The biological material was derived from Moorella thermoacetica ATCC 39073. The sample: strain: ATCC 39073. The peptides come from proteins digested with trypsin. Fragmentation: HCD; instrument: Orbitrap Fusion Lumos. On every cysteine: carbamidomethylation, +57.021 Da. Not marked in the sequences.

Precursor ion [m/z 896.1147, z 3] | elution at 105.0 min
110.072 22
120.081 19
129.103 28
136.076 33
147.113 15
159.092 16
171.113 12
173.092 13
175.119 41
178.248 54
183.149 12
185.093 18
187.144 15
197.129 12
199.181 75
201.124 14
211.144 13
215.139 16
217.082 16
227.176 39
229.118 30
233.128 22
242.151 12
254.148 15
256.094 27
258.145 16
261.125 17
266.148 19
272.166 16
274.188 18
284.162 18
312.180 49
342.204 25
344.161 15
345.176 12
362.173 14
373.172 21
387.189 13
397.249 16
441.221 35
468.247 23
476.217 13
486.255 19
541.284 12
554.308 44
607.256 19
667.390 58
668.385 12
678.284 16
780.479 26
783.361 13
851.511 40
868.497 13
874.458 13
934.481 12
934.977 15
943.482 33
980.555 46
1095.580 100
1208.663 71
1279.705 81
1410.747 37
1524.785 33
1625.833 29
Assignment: LLDTGVSDPYTNMAIDEAILLEHR, probability 99%
Modified residues: none
Elemental formula: C117H188N30O40S
Precursor mass error: -3.6 ppm
Bond coverage: 17 of 23
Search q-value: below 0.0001
Protein: Octanoyltransferase LipM (lipM, Q2RH52)
Location: 8-31
Protein's organism: Moorella thermoacetica
Order taken from the database: T4-D8, P9-Y10
Ion assignments:
110.072 22 immonium H
120.081 19 n/a
129.103 28 n/a
136.076 33 immonium Y
147.113 15 n/a
159.092 16 n/a
171.113 12 n/a
173.092 13 n/a
175.119 41 y1
178.248 54 n/a
183.149 12 n/a
185.093 18 n/a
187.144 15 n/a
197.129 12 n/a
199.181 75 a2
201.124 14 internal LD-CO
211.144 13 n/a
215.139 16 n/a
217.082 16 internal DT
227.176 39 b2
229.118 30 internal LD
233.128 22 internal PY-CO
242.151 12 n/a
254.148 15 n/a
256.094 27 n/a
258.145 16 internal TGV
261.125 17 internal PY
266.148 19 n/a
272.166 16 n/a
274.188 18 n/a
284.162 18 n/a
312.180 49 y2
342.204 25 b3
344.161 15 internal PYT-H2O
345.176 12 internal TGVS
362.173 14 internal PYT
373.172 21 internal DTGV
387.189 13 internal LDTG
397.249 16 n/a
441.221 35 y3
468.247 23 n/a
476.217 13 internal PYTN
486.255 19 n/a
541.284 12 n/a
554.308 44 y4
607.256 19 internal PYTNM
667.390 58 y5
668.385 12 n/a
678.284 16 n/a
780.479 26 y6
783.361 13 n/a
851.511 40 y7
868.497 13 n/a
874.458 13 n/a
934.481 12 y16-H2O^2
934.977 15 y16-NH3^2
943.482 33 y16^2
980.555 46 y8
1095.580 100 y9
1208.663 71 y10
1279.705 81 y11
1410.747 37 y12
1524.785 33 y13
1625.833 29 y14